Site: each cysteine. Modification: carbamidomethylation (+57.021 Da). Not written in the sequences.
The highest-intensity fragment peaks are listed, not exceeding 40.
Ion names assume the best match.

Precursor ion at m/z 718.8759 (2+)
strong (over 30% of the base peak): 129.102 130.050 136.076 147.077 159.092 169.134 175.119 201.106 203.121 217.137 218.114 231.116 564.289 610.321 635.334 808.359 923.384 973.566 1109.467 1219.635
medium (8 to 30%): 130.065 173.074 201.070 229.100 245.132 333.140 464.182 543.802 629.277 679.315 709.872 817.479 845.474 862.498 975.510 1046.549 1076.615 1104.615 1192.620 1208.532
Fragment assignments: {"y1-NH3": 130.05, "y1": 147.08, "a2": 217.14, "y2": 218.11, "b2": 245.13, "y3": 333.14, "y4": 464.18, "b9-H2O++": 543.80, "b10++": 610.32, "b5": 635.33, "p-H2O++": 709.87, "a7": 817.48, "b7": 845.47, "b8": 973.57, "a9": 1076.62, "b9": 1104.62, "y10": 1192.62, "b10": 1219.64}
Candidate: LMSFRPIKMDAQ, probability 99%
Mods: none
Chemical formula: C63H105N17O17S2
Theoretical neutral mass: 1435.7316 Da
Precursor error: +3.9 ppm
Backbone bonds with an ion: 7 of 11
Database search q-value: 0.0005
Organism: Homo sapiens
Neutral mass: 1435.737 Da
Specificity: one end was not made by the enzyme

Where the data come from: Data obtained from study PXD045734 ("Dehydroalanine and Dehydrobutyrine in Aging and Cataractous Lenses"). Derived from Homo sapiens. Sample details: material: lens fiber cells; extract: urea-insoluble fraction; lens region: cortex. Enzymatic digestion was performed using trypsin. Tandem mass spectra were obtained on Q Exactive by means of HCD fragmentation.